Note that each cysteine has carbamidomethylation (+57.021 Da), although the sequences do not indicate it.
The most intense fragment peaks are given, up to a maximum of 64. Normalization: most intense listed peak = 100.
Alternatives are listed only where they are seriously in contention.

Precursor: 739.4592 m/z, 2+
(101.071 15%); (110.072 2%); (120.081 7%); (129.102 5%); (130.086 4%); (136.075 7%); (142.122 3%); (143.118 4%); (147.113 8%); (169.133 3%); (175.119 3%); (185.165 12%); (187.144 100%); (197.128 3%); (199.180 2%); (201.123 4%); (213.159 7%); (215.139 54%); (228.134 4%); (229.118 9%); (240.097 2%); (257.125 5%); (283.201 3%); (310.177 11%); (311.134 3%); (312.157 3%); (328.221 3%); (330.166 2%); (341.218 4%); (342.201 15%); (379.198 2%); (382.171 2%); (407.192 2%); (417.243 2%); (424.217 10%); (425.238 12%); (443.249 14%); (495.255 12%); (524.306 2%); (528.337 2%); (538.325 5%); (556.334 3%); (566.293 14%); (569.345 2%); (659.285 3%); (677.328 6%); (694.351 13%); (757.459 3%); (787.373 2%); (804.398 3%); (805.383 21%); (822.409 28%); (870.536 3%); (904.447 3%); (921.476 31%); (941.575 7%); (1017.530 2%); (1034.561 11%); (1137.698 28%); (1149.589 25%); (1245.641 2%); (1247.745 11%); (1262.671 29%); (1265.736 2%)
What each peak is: 175.119 -> y1; 417.243 -> y3; 757.459 -> y6; 870.536 -> y7; 941.575 -> y8; 1137.698 -> y10; 569.345 -> y10(2+); 1265.736 -> y11; 213.159 -> b2; 341.218 -> b3; 1247.745 -> y11-18; 185.165 -> a2; 101.071 -> Q immonium
Rank 1: LVQPVALQLVLER - strong
Mass error: +0.7 ppm; Intensity explained: 16%; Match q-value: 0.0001; Source protein: Vitellogenin 2 (vtg2, Q1MTC4); Measured neutral mass: 1476.904 Da; Residues the ladder does not order: L1-V2, P4-V5, Q8-V10, L11-E12

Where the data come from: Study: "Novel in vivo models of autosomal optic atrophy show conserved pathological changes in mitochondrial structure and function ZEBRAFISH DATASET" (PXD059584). The analysed material came from Danio rerio. Experimental condition: material: larval heads. Proteolysis: trypsin. Instrument: Q Exactive. Processing: isotope clusters collapsed and converted to charge 1; other peaks left as measured.